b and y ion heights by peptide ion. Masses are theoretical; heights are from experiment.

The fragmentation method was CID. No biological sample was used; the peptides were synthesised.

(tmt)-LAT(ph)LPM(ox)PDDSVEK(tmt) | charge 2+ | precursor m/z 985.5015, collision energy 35
[343.2543,9] "b1"
[376.2757,23] "y1"
[414.2914,10] "b2"
[505.3183,5] "y2"
[583.2841,1] "y8 2+"
[595.3054,2] "b3"
[604.3867,3] "y3"
[631.8104,3] "y9 2+"
[688.3525,2] "y10 2+"
[691.4188,40] "y4"
[708.3895,10] "b4"
[778.8595,4] "y11 2+"
[805.4422,3] "b5"
[806.4457,18] "y5"
[814.3781,4] "y12 2+"
[921.4727,49] "y6"
[952.4776,100] "b6"
[1018.5255,16] "y7"
[1049.5304,1] "b7"
[1164.5574,7] "b8"
[1165.5608,4] "y8"
[1262.6135,71] "y9"
[1279.5842,12] "b9"
[1375.6976,25] "y10"
[1465.6847,3] "b11"
[1556.7117,1] "y11"
[1594.7273,5] "b12"
[1627.7488,2] "y12"

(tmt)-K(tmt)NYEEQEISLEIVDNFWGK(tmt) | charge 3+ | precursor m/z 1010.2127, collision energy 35
[376.2757,7] "y1"
[433.2972,11] "y2"
[497.2921,2] "b4 2+"
[547.7952,1] "y7 2+"
[561.8134,3] "b5 2+"
[587.4281,2] "b1"
[619.3765,21] "y3"
[625.8427,7] "b6 2+"
[668.8586,1] "y9 2+"
[690.3640,30] "b7 2+"
[746.9060,31] "b8 2+"
[766.4449,10] "y4"
[768.9166,3] "y11 2+"
[790.4221,24] "b9 2+"
[825.4587,1] "y12 2+"
[846.9641,8] "b10 2+"
[864.5344,2] "b3"
[880.4879,19] "y5"
[889.9799,4] "y13 2+"
[911.4854,100] "b11 2+"
[954.0092,4] "y14 2+"
[968.0274,29] "b12 2+"
[993.5770,3] "b4"
[995.5148,16] "y6"
[1017.5616,7] "b13 2+"
[1018.5305,2] "y15 2+"
[1075.0751,36] "b14 2+"
[1094.5833,26] "y7"
[1122.6195,3] "b5"
[1132.0966,14] "b15 2+"
[1205.6307,36] "b16 2+"
[1207.6672,13] "y8"
[1250.6781,2] "b6"
[1298.6704,21] "b17 2+"
[1327.1812,11] "b18 2+"
[1336.7098,9] "y9"
[1379.7207,3] "b7"
[1449.7939,3] "y10"
[1492.8048,5] "b8"
[1536.8259,4] "y11"
[1579.8368,1] "b9"
[1692.9209,1] "b10"

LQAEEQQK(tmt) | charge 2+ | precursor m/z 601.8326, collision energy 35
[242.1499,33] "b2"
[313.1870,22] "b3"
[376.2757,88] "y1"
[381.2214,8] "y4 2+"
[442.2296,20] "b4"
[445.7427,13] "y5 2+"
[481.2612,47] "y6 2+"
[504.3343,64] "y2"
[545.2905,27] "y7 2+"
[571.2722,60] "b5"
[632.3929,49] "y3"
[699.3308,35] "b6"
[761.4355,54] "y4"
[827.3893,34] "b7"
[890.4781,48] "y5"
[961.5152,100] "y6"

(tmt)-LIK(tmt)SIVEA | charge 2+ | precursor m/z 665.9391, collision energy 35
[343.2543,7] "b1"
[450.8178,15] "b4 2+"
[456.3383,5] "b2"
[494.8156,2] "y7 2+"
[507.3598,41] "b5 2+"
[556.8940,51] "b6 2+"
[621.4153,100] "b7 2+"
[813.5963,2] "b3"
[875.5400,7] "y6"
[900.6282,2] "b4"
[988.6240,9] "y7"
[1013.7123,2] "b5"
[1112.7808,2] "b6"

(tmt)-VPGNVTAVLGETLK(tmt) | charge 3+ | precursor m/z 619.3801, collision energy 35
[329.2386,4] "b1"
[376.2757,100] "y1"
[426.2914,21] "b2"
[445.2814,2] "y6 2+"
[483.3128,2] "b3"
[489.3598,36] "y2"
[580.8580,2] "y9 2+"
[590.4075,17] "y3"
[597.3558,6] "b4"
[719.4501,11] "y4"
[776.4716,26] "y5"
[868.5090,4] "b7"
[889.5556,4] "y6"
[967.5774,8] "b8"
[1080.6615,2] "b9"

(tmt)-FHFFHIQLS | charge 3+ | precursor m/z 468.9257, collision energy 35
[219.1339,6] "y2"
[257.6524,1] "b2 2+"
[331.1866,2] "b3 2+"
[372.7056,2] "y6 2+"
[404.7208,4] "b4 2+"
[446.2398,6] "y7 2+"
[460.2766,13] "y4"
[473.2503,3] "b5 2+"
[514.2975,4] "b2"
[529.7923,11] "b6 2+"
[593.8216,100] "b7 2+"
[650.3636,57] "b8 2+"
[808.4344,1] "b4"

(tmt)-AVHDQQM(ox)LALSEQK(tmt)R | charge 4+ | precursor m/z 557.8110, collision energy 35
[269.1710,7] "b3 2+"
[326.6844,20] "b4 2+"
[330.7213,7] "y3 2+"
[390.7137,27] "b5 2+"
[391.9099,3] "y8 3+"
[400.2757,10] "b2"
[438.7587,7] "y5 2+"
[440.9218,7] "y9 3+"
[454.7430,27] "b6 2+"
[495.3007,17] "y6 2+"
[526.2941,3] "y11 3+"
[528.2607,13] "b7 2+"
[530.8193,43] "y7 2+"
[532.3768,7] "y2"
[537.3347,100] "b3"
[584.8027,7] "b8 2+"
[587.3613,40] "y8 2+"
[620.3213,7] "b9 2+"
[652.3616,17] "b4"
[660.8790,33] "y9 2+"
[685.3750,3] "b14 3+"
[724.9083,30] "y10 2+"
[780.4202,10] "b5"
[789.4780,10] "y4"
[846.4510,3] "y12 2+"

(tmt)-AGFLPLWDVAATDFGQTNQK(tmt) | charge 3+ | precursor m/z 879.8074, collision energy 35
[301.2073,15] "b1"
[376.2757,72] "y1"
[504.3343,23] "y2"
[505.2972,13] "b3"
[526.2903,11] "y7 2+"
[583.8038,19] "y8 2+"
[618.3773,100] "y3"
[634.3276,13] "y9 2+"
[669.8462,21] "y10 2+"
[705.3647,9] "y11 2+"
[715.4340,13] "b5"
[719.4249,43] "y4"
[754.8990,9] "y12 2+"
[812.4124,30] "y13 2+"
[828.5181,26] "b6"
[847.4835,53] "y5"
[904.5049,55] "y6"
[905.4521,23] "y14 2+"
[961.9941,2] "y15 2+"
[1010.5205,77] "y16 2+"
[1014.5974,21] "b7"
[1051.5734,30] "y7"
[1067.0625,6] "y17 2+"
[1129.6244,30] "b8"
[1140.5967,6] "y18 2+"
[1166.6003,17] "y8"
[1169.1074,4] "y19 2+"
[1228.6927,28] "b9"
[1267.6479,15] "y9"
[1299.7299,21] "b10"
[1338.6851,6] "y10"
[1370.7670,17] "b11"
[1409.7222,4] "y11"
[1471.8147,13] "b12"
[1586.8416,19] "b13"
[1733.9100,4] "b14"
[1790.9315,4] "b15"

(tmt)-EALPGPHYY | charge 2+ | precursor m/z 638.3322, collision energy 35
[345.1445,3] "y2"
[359.2128,1] "b1"
[430.2499,5] "b2"
[466.2636,100] "b7 2+"
[482.2034,2] "y3"
[543.3340,32] "b3"
[547.7952,27] "b8 2+"
[579.2562,3] "y4"
[697.4082,20] "b5"
[733.3304,15] "y6"
[794.4610,3] "b6"
[931.5199,5] "b7"

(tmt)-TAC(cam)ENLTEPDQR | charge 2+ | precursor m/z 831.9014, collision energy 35
[303.1775,72] "y2"
[331.2179,4] "b1"
[402.2550,5] "b2"
[515.2573,34] "y4"
[562.2856,4] "b3"
[644.2998,4] "y5"
[691.3282,12] "b4"
[745.3475,7] "y6"
[805.3712,10] "b5"
[858.4316,4] "y7"
[918.4553,14] "b6"
[972.4745,11] "y8"
[1019.5029,14] "b7"
[1101.5171,3] "y9"
[1148.5455,64] "b8"
[1245.5983,1] "b9"
[1261.5477,6] "y10"
[1332.5848,8] "y11"
[1360.6252,100] "b10"
[1488.6838,4] "b11"

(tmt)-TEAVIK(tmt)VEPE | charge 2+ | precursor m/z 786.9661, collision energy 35
[460.2605,4] "b2"
[531.2976,6] "b3"
[550.8576,14] "b6 2+"
[600.3918,19] "b7 2+"
[630.3660,5] "b4"
[664.9131,100] "b8 2+"
[713.4395,6] "b9 2+"
[743.4501,4] "b5"
[830.4821,3] "y5"
[943.5662,4] "y6"
[1042.6345,2] "y7"
[1100.7080,1] "b6"
[1113.6716,2] "y8"
[1199.7764,1] "b7"
[1328.8190,2] "b8"

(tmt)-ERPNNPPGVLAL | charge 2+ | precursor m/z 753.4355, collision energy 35
[359.2128,2] "b1"
[469.2563,5] "b6 2+"
[515.3139,4] "b2"
[517.7827,3] "b7 2+"
[546.2934,14] "b8 2+"
[569.3657,3] "y6"
[574.3328,1] "y11 2+"
[595.8276,62] "b9 2+"
[652.3696,99] "b10 2+"
[666.4185,26] "y7"
[687.8882,100] "b11 2+"
[726.4096,5] "b4"
[780.4614,2] "y8"
[840.4525,24] "b5"
[937.5053,3] "b6"
[991.5571,2] "y10"
[1091.5795,3] "b8"
[1147.6582,3] "y11"
[1190.6479,7] "b9"
[1303.7321,2] "b10"

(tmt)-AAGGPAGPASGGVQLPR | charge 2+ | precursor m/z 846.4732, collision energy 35
[272.1717,12] "y2"
[301.2073,42] "b1"
[372.2444,41] "b2"
[385.2558,10] "y3"
[429.2659,48] "b3"
[442.7511,1] "y9 2+"
[486.2874,67] "b4"
[491.2774,2] "y10 2+"
[513.3143,9] "y4"
[519.7881,2] "y11 2+"
[555.3067,2] "y12 2+"
[583.3401,11] "b5"
[603.8331,4] "y13 2+"
[612.3828,4] "y5"
[632.3439,2] "y14 2+"
[654.3773,78] "b6"
[669.4042,9] "y6"
[696.3731,2] "y16 2+"
[711.3987,95] "b7"
[726.4257,33] "y7"
[808.4515,3] "b8"
[813.4577,36] "y8"
[879.4886,30] "b9"
[884.4948,9] "y9"
[966.5206,23] "b10"
[981.5476,100] "y10"
[1023.5421,10] "b11"
[1038.5691,93] "y11"
[1080.5636,17] "b12"
[1109.6062,14] "y12"
[1179.6320,22] "b13"
[1206.6589,82] "y13"
[1263.6804,43] "y14"
[1307.6906,30] "b14"
[1320.7019,78] "y15"
[1391.7390,64] "y16"
[1420.7745,28] "b15"
[1517.8274,7] "b16"

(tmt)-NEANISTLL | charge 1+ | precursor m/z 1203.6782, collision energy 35
[344.2131,2] "b1"
[473.2557,36] "b2"
[544.2928,29] "b3"
[658.3358,100] "b4"
[660.3926,9] "y6"
[771.4199,98] "b5"
[858.4518,38] "b6"
[860.4724,4] "y8"
[959.4995,44] "b7"
[1072.5836,42] "b8"